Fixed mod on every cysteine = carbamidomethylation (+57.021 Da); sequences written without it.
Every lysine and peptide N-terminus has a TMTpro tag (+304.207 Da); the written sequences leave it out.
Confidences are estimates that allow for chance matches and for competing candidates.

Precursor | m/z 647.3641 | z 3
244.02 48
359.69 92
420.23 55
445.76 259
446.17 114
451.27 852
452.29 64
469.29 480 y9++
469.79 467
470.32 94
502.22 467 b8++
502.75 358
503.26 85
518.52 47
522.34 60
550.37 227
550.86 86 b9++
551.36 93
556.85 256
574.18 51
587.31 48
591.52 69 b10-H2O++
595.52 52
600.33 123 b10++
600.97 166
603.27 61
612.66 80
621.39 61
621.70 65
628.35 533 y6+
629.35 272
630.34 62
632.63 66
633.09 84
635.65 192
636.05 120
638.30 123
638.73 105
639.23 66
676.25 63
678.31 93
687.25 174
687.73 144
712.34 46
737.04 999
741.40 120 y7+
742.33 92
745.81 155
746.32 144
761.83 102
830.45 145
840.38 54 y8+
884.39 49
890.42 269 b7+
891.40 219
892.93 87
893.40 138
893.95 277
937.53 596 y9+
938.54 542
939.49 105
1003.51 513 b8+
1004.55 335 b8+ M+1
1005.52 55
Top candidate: AAAEAGDLPVLPADGLR
Reliability: 90%
Calculated monoisotopic mass: 1939.0699 Da
Mass error: +0.3 ppm
Backbone bonds with an ion: 5 of 16
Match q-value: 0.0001
Species: Streptomyces formicae

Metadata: Biological source: Streptomyces formicae. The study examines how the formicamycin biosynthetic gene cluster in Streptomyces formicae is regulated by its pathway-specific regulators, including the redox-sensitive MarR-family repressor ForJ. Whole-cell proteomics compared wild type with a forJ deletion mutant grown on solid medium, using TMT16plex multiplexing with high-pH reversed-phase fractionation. Protease: trypsin. The instrument in this experiment was Orbitrap Eclipse; ions were fragmented by CID. Expect fragment mass errors of up to 0.5 m/z.